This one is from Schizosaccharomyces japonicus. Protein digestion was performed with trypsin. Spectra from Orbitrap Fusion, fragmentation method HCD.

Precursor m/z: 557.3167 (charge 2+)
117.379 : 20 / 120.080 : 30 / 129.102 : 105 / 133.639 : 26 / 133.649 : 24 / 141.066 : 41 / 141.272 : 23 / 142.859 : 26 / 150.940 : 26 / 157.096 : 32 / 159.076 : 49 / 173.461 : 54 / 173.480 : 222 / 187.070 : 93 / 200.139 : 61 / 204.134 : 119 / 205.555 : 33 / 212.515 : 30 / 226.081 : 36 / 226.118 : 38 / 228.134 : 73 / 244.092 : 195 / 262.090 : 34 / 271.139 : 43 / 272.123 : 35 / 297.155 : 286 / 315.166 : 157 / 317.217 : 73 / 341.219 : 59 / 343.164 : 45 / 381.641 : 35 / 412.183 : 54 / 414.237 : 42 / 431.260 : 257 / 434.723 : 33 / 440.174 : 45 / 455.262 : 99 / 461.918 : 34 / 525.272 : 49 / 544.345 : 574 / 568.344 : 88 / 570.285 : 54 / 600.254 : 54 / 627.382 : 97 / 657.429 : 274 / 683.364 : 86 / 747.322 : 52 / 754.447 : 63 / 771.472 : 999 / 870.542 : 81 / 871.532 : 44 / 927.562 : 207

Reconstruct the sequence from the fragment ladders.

Since the precursor at m/z 557.3167 has charge 2+, its neutral mass is 1112.619 Da.

From a start of water plus a proton (19.018), the y ions read from the C-terminal end:
y2 204.134: +185.116 = a gap that fits G + K (order open)
y3 317.217: +113.083 = L/I
y4 431.260: +114.043 = N
y5 544.345: +113.085 = L/I
y6 657.429: +113.084 = L/I
y7 771.472: +114.043 = N
y8 870.542: +99.070 = V
y9 927.562: +57.020 = G
Final y -> MH+: 186.06 = a gap that fits W, or A + D, or E + G (order open)

Starting from a proton (1.007), the b series reads from the N-terminus:
b 187.070: +186.063 = a gap that fits W, or A + D, or E + G (order open)
b 244.092: +57.022 = G
b 343.164: +99.072 = V
b 570.285: +227.121 = a gap that fits A + R, or L/I + N, or Q + V (order open)
b 683.364: +113.079 = L/I

Putting the steps together: [gap 186.063]GVNLLNL[gap 185.116]. This is not a full sequence. L stands for leucine or isoleucine, which have the same mass.

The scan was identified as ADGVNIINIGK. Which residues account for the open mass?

AD weighs 186.064, for the gap of 186.063.
GK weighs 185.116, for the gap of 185.116.
The whole peptide comes to 1112.619 Da, against 1112.619 measured.

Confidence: 99%
Identified fragments: 129.102 = y1-H2O | 157.096 = int. GV | 159.076 = a2 | 187.070 = b2 | 200.139 = int. NI-CO | 204.134 = y2 | 226.081 = b3-H2O | 228.134 = int. NI | 244.092 = b3 | 271.139 = int. GVN | 272.123 = int. DGV | 315.166 = a4 | 317.217 = y3 | 341.219 = int. NII | 343.164 = b4 | 414.237 = y4-NH3 | 431.260 = y4 | 440.174 = b5-NH3 | 455.262 = int. NIIN | 544.345 = y5 | 570.285 = b6 | 657.429 = y6 | 683.364 = b7 | 754.447 = y7-NH3 | 771.472 = y7 | 870.542 = y8 | 927.562 = y9